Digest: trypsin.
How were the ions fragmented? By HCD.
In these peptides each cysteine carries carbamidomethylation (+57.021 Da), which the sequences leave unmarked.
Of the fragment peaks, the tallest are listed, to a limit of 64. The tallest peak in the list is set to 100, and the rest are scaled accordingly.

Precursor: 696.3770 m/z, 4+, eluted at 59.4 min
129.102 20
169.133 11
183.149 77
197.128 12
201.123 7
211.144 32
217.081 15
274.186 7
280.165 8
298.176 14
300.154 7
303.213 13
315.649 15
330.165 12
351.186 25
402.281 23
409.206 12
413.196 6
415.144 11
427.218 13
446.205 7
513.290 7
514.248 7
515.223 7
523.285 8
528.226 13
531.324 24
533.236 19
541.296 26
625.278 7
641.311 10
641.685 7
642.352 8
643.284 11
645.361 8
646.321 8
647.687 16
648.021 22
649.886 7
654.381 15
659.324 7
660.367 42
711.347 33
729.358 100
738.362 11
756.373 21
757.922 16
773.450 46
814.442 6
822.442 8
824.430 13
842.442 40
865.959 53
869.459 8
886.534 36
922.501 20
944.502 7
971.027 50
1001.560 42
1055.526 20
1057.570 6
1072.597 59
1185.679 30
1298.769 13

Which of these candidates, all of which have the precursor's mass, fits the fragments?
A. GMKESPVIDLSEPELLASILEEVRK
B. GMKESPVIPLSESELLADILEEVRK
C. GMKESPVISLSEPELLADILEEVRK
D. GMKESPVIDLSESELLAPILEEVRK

It is B, GMKESPVIPLSESELLADILEEVRK. Per candidate, the matched b and y ions number 13 for A, 22 for B, 18 for C and 13 for D.

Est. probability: 0.99
Ion assignments: 729.358 b7 | 183.149 internal-IP-CO | 1072.597 y9 | 865.959 y15++ | 971.027 y17++ | 773.450 y6 | 1001.560 y8 | 660.367 y5 | 842.442 b8 | 886.534 y7 | 711.347 b7-H2O | 211.144 internal-IP | 1185.679 y10 | 531.324 y4 | 402.281 y3 | 648.021 y17+++ isotope | 922.501 y16++ | 129.102 y1-H2O | 533.236 b5 | 647.687 y17+++ | 757.922 y13++ | 315.649 b6++ | 217.081 internal-ES | 298.176 internal-PLS | 824.430 b8-H2O | 303.213 y2 | 427.218 internal-PLSE | 1298.769 y11 | 330.165 internal-LSE | 197.128 internal-PV | 169.133 internal-PV-CO | 822.442 y14++ | 280.165 internal-PLS-H2O | 642.352 y5-H2O | 201.123 internal-LS | 515.223 b5-H2O | 514.248 internal-PLSES | 649.886 y11++ | 446.205 b4 | 300.154 internal-LAD | 814.442 a8